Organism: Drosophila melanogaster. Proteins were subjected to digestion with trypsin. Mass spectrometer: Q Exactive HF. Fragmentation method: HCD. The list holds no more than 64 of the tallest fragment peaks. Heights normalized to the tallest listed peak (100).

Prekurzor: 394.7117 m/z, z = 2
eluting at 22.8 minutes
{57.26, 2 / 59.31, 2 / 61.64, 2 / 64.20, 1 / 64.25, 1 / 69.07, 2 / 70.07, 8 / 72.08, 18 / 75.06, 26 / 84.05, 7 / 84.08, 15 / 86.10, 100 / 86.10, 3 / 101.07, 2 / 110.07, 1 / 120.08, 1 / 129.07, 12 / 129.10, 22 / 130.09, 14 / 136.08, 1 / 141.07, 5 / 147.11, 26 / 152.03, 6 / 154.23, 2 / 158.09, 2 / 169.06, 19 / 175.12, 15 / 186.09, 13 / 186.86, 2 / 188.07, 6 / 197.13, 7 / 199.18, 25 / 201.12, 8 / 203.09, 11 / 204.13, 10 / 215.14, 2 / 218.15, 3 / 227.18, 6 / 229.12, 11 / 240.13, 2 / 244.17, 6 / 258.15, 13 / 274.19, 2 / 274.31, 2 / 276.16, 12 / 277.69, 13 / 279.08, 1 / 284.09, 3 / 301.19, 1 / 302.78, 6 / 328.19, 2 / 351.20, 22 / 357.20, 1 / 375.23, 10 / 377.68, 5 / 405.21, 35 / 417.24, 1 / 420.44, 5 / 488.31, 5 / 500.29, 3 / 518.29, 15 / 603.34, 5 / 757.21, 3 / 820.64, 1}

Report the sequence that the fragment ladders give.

Precursor m/z = 394.7117, charge = 2+, neutral mass = 787.409 Da.

The y-ion series, read from the C-terminus, with a start of 19.018 (water plus a proton):
y1 147.11: +128.09 = K
y2 276.16: +129.05 = E
y3 375.23: +99.07 = V
y4 488.31: +113.08 = L/I
y5 603.34: +115.03 = D
Difference between MH+ and the last y ion: 185.08 = a mass that would fit A + N, or G + Q

The steps fix [185.08 Da]DLVEK, where a mass stands for residues that they leave open. Leu and Ile weigh the same, so both are written L.

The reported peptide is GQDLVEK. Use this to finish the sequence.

GQ weighs 185.080, for the gap of 185.08.
Total: 787.408 Da calculated, 787.409 Da from the precursor.

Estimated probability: 99%
Fragment annotation:
* 147.11 = y1
* 276.16 = y2
* 375.23 = y3
* 488.31 = y4
* 603.34 = y5
* 186.09 = b2
* 129.10 = y1-H2O
* 130.09 = y1-NH3
* 258.15 = y2-H2O
* 357.20 = y6-H2O^2
* 169.06 = b2-NH3
* 284.09 = b3-NH3
* 158.09 = a2
* 201.12 = int(DL-CO)
* 229.12 = int(DL)
* 328.19 = int(DLV)
* 72.08 = Imm-V
* 84.05 = Imm-E-H2O
* 84.08 = Imm-K-NH3
* 86.10 = Imm-L/I
* 101.07 = Imm-Q